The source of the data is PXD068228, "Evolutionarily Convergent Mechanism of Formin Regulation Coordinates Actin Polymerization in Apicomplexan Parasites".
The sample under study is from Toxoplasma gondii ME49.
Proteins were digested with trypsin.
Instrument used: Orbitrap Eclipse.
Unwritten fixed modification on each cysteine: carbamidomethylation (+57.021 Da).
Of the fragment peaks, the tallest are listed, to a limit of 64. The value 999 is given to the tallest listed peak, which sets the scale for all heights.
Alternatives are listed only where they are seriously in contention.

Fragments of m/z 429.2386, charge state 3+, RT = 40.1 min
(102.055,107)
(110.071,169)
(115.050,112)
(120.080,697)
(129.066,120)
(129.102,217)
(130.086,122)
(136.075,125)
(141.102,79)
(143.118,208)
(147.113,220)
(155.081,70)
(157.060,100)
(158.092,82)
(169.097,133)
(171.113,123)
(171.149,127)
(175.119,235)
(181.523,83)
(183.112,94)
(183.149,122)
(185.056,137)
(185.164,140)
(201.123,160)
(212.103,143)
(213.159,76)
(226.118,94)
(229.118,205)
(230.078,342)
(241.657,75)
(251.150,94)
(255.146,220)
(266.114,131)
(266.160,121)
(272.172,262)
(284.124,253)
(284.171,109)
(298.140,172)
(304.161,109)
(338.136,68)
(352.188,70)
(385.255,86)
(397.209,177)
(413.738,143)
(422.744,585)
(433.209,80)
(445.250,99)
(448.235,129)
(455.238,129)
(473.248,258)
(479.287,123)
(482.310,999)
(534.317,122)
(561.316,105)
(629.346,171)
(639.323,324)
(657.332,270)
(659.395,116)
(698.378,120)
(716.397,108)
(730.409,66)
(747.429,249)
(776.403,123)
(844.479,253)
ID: RTQSPSFPLPR
Conf.: almost certain, 99%
PTMs: none; Elemental formula: C57H92N18O16; Calculated monoisotopic mass: 1284.6939 Da; Mass error: +0.1 ppm; Intensity explained: 33%; Cleavages seen: 6 of 10; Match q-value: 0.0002; Protein match: Uncharacterized protein (TGME49_266630, A0A125YLZ6); Organism: Toxoplasma gondii; Stretches of unproven order: R1-S4, P5-S6
Annotation:
120.08,imm. F
158.09,y1-NH3
175.12,y1
241.66,y4(2+)
255.15,y2-NH3
272.17,y2
385.26,y3
445.25,a4
455.24,b4-H2O
473.25,b4
482.31,y4
639.32,b6-H2O
657.33,b6